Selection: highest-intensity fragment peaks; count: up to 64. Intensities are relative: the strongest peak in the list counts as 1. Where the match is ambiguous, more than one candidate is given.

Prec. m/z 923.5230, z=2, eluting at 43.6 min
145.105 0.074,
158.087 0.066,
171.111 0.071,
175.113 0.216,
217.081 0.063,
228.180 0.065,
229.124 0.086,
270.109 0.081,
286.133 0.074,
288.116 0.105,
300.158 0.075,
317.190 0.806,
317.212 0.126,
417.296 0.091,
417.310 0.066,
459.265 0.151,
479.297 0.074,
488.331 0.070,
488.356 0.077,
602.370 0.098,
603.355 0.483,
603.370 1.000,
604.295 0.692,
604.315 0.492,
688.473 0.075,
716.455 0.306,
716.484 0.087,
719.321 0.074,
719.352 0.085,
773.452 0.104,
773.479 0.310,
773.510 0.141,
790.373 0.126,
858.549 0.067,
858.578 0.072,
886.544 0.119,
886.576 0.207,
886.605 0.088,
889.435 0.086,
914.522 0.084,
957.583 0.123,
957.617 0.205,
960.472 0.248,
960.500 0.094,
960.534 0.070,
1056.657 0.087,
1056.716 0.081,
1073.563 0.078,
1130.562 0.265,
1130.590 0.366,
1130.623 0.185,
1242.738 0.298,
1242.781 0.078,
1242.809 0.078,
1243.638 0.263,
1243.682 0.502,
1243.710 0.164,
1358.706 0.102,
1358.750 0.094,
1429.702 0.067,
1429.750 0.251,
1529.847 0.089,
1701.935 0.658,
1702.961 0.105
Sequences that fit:
  [iTRAQ4plex]-K[iTRAQ4plex]ADIGIAVADATDAAR, probability 0.99
Modifications: an iTRAQ 4-plex tag on the N-terminus and an iTRAQ 4-plex tag on K1 | Elemental formula: C73[13C]6H136N22[15N]2O26 | Error: +6.2 ppm | Intensity explained: 51% | Backbone bonds with an ion: 11 of 15 | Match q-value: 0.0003 | Neutral mass: 1845.031 Da | Stretches of unproven order: A11-D13, A14-R16
Peak identities: 171.111 internal IG | 217.081 internal TD | 300.158 internal ADI | 317.190 y3 | 417.310 b1 | 603.370 b3 | 604.295 y6 | 716.455 b4 | 719.321 y7 | 773.479 b5 | 790.373 y8 | 886.544 b6 | 889.435 y9 | 914.522 precursor-H2O++ | 957.583 b7 | 960.472 y10 | 1056.657 b8 | 1073.563 y11 | 1130.590 y12 | 1242.738 b10 | 1243.682 y13 | 1358.706 y14 | 1429.750 y15 | 1529.847 b13

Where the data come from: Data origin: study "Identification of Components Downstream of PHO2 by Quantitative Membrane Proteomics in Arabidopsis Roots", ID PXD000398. Sampled organism(s): Arabidopsis thaliana. The sample: material: root; fraction: SCX fraction 48. Proteins were proteolysed with trypsin. The instrument used was TripleTOF 5600.